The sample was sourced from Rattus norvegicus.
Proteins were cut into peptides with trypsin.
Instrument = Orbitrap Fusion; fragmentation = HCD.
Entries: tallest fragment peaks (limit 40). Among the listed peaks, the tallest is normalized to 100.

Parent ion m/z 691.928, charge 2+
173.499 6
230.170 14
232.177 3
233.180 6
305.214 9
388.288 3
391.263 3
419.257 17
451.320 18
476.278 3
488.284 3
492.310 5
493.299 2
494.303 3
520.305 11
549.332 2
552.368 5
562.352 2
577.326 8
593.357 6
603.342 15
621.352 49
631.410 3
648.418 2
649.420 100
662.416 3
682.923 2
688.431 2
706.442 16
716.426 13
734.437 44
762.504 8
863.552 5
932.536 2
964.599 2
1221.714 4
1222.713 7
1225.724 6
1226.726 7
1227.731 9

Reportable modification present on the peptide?
Yes, the peptide is modified: a TMTpro tag on the N-terminus and a TMTpro tag on K7.

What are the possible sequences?
(+304.21)-NTTIPTK(+304.21) 99%

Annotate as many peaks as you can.
305.214 cleaved tag; 391.263 a1; 419.257 b1; 451.320 y1; 492.310 a2; 520.305 b2; 552.368 y2; 593.357 a3; 603.342 b3-H2O; 621.352 b3; 631.410 y3-H2O; 649.420 y3; 682.923 precursor-H2O++; 706.442 a4; 716.426 b4-H2O; 734.437 b4; 762.504 y4; 863.552 y5; 932.536 b6; 964.599 y6

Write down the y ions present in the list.
y1, y2, y3, y4, y5 and y6.

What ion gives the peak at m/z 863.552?
The ion y5 gives the peak at m/z 863.552; it corresponds to the last 5 residues (TIPTK), charge 1+.

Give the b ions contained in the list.
b1, b2, b3, b4 and b6.